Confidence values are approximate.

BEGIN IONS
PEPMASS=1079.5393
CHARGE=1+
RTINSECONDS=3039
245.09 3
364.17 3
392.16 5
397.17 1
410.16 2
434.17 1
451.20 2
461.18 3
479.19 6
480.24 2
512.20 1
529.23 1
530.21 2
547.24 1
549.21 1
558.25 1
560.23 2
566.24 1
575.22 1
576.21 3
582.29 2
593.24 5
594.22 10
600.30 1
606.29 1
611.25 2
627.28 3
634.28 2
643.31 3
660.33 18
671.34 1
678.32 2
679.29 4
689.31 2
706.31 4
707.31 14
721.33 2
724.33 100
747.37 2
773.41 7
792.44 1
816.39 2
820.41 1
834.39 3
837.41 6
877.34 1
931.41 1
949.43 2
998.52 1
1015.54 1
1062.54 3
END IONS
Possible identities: {"EIIPM(ox)FSNL": 0.99}
Chemical formula: C49H78N10O15S; Precursor mass error: -4.5 ppm; Explained intensity: 73%; Bonds covered: 5 of 8; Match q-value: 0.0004; Protein match: Serine/threonine-protein phosphatase 2A 65 kDa regulatory subunit A alpha isoform (PPP2R1A, P30153); Location: 204-212; Taxon: Homo sapiens; Neutral mass: 1078.532 Da
Peak identities: 245.09 int PM(ox) | 392.16 int PM(ox)F | 479.19 int PM(ox)FS | 480.24 y4 | 582.29 b5-H2O | 593.24 int PM(ox)FSN | 600.30 b5 | 627.28 y5 | 660.33 y6-CH4SO | 706.31 y6-H2O | 707.31 y6-NH3 | 724.33 y6 | 747.37 b6 | 773.41 y7-CH4SO | 816.39 b7-H2O | 837.41 y7 | 931.41 b8-NH3 | 1015.54 prec-CH4SO

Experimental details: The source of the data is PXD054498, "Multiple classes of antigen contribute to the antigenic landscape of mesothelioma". The sample analysed here came from Homo sapiens. The study maps the HLA class I immunopeptidome of mesothelioma to find candidate vaccine antigens such as cancer-testis antigens, endogenous retrovirus peptides and modified peptides. This deposit holds four pleural effusion cell samples, one per patient with epithelioid mesothelioma, each analysed once; there is no control group. The sample: material: pleural effusion cells; clinical group: epithelioid malignant pleural mesothelioma; extract: HLA class I peptides (W6/32 immunoprecipitation). The peptides were analyzed without enzymatic digestion. MS used: Bruker Daltonics timsTOF series.